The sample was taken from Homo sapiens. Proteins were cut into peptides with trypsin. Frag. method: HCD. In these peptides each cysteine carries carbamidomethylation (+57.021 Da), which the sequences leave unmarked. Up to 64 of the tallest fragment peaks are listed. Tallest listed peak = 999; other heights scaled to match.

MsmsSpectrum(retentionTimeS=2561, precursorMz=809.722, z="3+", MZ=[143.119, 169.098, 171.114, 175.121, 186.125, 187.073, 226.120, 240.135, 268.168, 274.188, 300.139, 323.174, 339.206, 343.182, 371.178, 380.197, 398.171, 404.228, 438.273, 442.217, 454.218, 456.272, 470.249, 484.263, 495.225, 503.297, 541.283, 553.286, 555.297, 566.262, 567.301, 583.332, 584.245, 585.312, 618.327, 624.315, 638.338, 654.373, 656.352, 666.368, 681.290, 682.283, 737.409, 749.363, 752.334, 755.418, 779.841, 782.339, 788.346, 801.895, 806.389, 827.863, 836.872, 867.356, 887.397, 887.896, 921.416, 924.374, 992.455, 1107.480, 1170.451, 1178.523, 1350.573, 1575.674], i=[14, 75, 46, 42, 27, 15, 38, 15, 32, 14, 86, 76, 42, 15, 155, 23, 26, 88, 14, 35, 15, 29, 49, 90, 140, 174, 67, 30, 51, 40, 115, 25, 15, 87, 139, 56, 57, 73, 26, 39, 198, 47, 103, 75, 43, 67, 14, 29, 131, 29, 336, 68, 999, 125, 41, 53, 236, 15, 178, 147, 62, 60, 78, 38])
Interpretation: VAPAMALTPPQGDADADGM[+15.9949]DVNVR
Assignment confidence: 0.99
Chemical formula: C100H163N29O37S2
Monoisotopic mass: 2426.1206 Da
Cleavages seen: 17 of 23
Species: Homo sapiens
Measured neutral mass: 2426.144 Da
Peak assignments: {"836.872": "y16++", "806.389": "y7", "921.416": "y8", "992.455": "y9", "371.178": "internal-APAM", "1107.480": "y10", "495.225": "internal-PPQGD", "788.346": "y15++", "737.409": "b8-H2O", "484.263": "internal-PAMAL", "585.312": "internal-PAMALT", "300.139": "internal-PAM", "1350.573": "y13", "323.174": "internal-PPQ", "169.098": "internal-AP", "749.363": "y6", "654.373": "b7", "827.863": "y16-H2O++", "755.418": "b8", "541.283": "b6", "1178.523": "y11", "887.896": "y17++ isotope", "470.249": "b5", "171.114": "b2", "175.121": "y1", "339.206": "b4", "887.397": "y17++", "566.262": "internal-PPQGDA", "226.120": "internal-PQ", "1575.674": "y15", "268.168": "b3", "398.171": "internal-PQGD", "380.197": "internal-PPQG", "240.135": "internal-APA", "187.073": "internal-DA", "274.188": "y2", "143.119": "a2"}